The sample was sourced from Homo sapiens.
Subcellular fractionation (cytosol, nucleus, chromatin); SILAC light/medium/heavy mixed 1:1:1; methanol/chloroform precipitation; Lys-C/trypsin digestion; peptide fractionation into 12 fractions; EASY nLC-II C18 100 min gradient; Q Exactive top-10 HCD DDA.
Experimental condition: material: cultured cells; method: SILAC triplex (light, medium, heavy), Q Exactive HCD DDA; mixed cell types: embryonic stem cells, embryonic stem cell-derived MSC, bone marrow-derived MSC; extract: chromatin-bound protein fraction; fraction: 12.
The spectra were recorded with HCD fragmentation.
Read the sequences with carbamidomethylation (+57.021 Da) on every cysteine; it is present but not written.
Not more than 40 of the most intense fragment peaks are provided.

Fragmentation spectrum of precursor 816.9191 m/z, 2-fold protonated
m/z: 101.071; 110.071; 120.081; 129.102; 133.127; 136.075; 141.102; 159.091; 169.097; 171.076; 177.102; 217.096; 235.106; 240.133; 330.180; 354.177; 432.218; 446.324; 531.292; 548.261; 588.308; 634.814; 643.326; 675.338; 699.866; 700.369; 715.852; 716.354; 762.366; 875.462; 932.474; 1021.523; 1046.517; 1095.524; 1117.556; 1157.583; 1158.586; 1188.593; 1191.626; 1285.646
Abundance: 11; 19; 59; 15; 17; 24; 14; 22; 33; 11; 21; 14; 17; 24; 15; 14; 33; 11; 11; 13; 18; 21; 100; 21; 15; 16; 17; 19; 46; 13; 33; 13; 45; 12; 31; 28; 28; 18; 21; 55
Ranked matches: {"FSLPAANGLSSGVGGGGGK": "99%"}
Elemental formula: C70H113N21O24; Error: -1.9 ppm; Intensity explained: 70%; Backbone bonds with an ion: 12 of 18; Organism: Homo sapiens; Precursor neutral mass: 1631.824 Da; Residues the ladder does not order: F1-S2, G14-K19
Matched peaks: immonium F (120.08), y1-H2O (129.10), int. PA-CO (141.10), int. PA (169.10), b2-H2O (217.10), b2 (235.11), int. PAA (240.13), b3-H2O (330.18), int. PAAN (354.18), y6 (432.22), y7 (531.29), y8 (588.31), y16-NH3++ (634.81), y16++ (643.33), y9 (675.34), y17++ (699.87), y17++ M+1 (700.37), y10 (762.37), y11 (875.46), y12 (932.47), y13 (1046.52), y14 (1117.56), y15 (1188.59), y16 (1285.65)